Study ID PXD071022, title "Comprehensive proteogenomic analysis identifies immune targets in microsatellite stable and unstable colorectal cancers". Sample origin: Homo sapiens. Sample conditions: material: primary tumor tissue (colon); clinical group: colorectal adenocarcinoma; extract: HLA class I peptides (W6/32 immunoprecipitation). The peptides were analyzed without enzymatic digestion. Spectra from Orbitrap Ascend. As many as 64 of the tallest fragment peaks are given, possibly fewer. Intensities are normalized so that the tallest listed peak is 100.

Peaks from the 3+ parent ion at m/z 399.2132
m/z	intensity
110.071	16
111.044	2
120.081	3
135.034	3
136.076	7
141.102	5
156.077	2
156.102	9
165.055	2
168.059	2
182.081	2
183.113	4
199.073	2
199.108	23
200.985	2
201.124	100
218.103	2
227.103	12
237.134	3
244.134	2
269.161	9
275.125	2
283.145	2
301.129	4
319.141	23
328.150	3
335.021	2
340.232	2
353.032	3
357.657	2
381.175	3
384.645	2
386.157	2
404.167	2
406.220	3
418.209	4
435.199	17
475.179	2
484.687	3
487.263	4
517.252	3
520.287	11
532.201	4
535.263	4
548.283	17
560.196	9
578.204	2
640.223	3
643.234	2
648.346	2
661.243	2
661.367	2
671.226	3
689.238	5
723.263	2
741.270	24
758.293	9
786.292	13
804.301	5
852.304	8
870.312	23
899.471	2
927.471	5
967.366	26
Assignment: YRDILEHHL, very strong
Modified residues: none | Elemental formula: C54H82N16O15 | Theoretical neutral mass: 1194.6146 Da | Error: +2.7 ppm | Cleavages seen: 5 of 8 | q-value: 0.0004 | Taxon: Homo sapiens | Measured neutral mass: 1194.618 Da | Order taken from the database: Y1-D3, H8-L9
What each peak is:
110.071	16	imm(H)
111.044	2	unassigned
120.081	3	unassigned
135.034	3	unassigned
136.076	7	imm(Y)
141.102	5	unassigned
156.077	2	unassigned
156.102	9	unassigned
165.055	2	unassigned
168.059	2	unassigned
182.081	2	unassigned
183.113	4	unassigned
199.073	2	unassigned
199.108	23	unassigned
200.985	2	unassigned
201.124	100	unassigned
218.103	2	b3^2
227.103	12	unassigned
237.134	3	unassigned
244.134	2	unassigned
269.161	9	y2
275.125	2	unassigned
283.145	2	unassigned
301.129	4	unassigned
319.141	23	unassigned
328.150	3	unassigned
335.021	2	unassigned
340.232	2	unassigned
353.032	3	unassigned
357.657	2	unassigned
381.175	3	unassigned
384.645	2	unassigned
386.157	2	unassigned
404.167	2	unassigned
406.220	3	y3
418.209	4	unassigned
435.199	17	b3
475.179	2	unassigned
484.687	3	unassigned
487.263	4	unassigned
517.252	3	y4-H2O
520.287	11	a4
532.201	4	unassigned
535.263	4	y4
548.283	17	b4
560.196	9	unassigned
578.204	2	unassigned
640.223	3	unassigned
643.234	2	unassigned
648.346	2	y5
661.243	2	unassigned
661.367	2	b5
671.226	3	unassigned
689.238	5	unassigned
723.263	2	unassigned
741.270	24	unassigned
758.293	9	unassigned
786.292	13	unassigned
804.301	5	unassigned
852.304	8	unassigned
870.312	23	unassigned
899.471	2	a7
927.471	5	b7
967.366	26	unassigned